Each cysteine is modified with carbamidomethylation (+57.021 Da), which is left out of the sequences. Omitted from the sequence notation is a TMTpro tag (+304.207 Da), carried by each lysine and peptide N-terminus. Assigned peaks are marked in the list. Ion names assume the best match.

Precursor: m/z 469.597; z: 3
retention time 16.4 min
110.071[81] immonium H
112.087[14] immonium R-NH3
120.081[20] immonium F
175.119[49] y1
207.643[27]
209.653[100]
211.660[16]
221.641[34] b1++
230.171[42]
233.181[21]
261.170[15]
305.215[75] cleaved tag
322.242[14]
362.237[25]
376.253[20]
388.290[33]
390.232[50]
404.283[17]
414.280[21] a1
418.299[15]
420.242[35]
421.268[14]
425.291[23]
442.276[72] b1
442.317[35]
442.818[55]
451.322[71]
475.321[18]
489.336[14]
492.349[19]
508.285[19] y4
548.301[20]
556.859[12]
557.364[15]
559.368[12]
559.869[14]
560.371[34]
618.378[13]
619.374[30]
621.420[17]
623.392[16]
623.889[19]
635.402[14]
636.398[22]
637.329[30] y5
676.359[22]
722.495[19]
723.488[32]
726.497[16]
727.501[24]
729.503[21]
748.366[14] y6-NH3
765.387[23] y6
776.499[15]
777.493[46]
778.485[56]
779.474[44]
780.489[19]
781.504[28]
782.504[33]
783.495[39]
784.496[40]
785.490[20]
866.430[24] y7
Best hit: HVTQEFVSR
Assignment confidence: 99%
Theoretical neutral mass: 1405.7639 Da
Share of listed intensity explained: 25%
Bond coverage: 6 of 8
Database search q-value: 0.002
Protein match: Integrin beta-4 (ITGB4, P16144)
Residues: 1795-1803
Protein's organism: Homo sapiens
Neutral mass: 1405.769 Da

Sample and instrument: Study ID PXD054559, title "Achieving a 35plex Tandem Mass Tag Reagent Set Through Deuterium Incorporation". The sample derives from Homo sapiens. Recorded for this sample: material: cells. The protease used was trypsin. The experiment used HCD for fragmentation.